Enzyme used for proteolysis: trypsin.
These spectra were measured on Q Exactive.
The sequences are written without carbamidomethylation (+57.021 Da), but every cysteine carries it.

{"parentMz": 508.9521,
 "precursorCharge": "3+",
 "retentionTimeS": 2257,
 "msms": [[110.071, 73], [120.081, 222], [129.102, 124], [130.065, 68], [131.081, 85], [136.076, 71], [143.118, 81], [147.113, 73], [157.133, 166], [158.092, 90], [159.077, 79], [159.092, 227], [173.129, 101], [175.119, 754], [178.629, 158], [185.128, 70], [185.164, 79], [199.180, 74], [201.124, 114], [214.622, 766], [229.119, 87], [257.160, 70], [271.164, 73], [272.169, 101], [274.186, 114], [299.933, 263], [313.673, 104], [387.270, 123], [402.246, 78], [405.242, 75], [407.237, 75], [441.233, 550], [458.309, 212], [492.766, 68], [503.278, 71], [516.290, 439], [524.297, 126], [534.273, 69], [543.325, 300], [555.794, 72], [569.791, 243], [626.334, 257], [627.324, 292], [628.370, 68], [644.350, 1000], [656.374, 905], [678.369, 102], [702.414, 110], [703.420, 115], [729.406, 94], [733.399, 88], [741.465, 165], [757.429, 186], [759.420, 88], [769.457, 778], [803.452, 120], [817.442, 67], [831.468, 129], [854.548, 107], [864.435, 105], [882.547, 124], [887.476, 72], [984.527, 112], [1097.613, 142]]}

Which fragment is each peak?
m/z 158.092: y1-NH3
m/z 159.092: Imm-W
m/z 175.119: y1
m/z 214.622: b3²⁺
m/z 257.160: y2-NH3
m/z 271.164: b4²⁺
m/z 274.186: y2
m/z 387.270: y3
m/z 441.233: b8²⁺
m/z 458.309: y4
m/z 492.766: y9²⁺
m/z 503.278: p-NH3³⁺
m/z 524.297: b4-NH3
m/z 534.273: b9²⁺
m/z 569.791: b10²⁺
m/z 626.334: b11²⁺
m/z 678.369: b6-NH3
m/z 759.420: y6
m/z 864.435: b8-NH3
m/z 887.476: y8
m/z 984.527: y9
m/z 1097.613: y10

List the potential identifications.
RRDLPGADWAIVR 0.99
Looks chimeric with: LRTVGELIQNQVR [z=3] - y3 402.246, y4 516.290, y5 644.350, b6 656.374, y6 757.429, b7 769.457, b8 882.547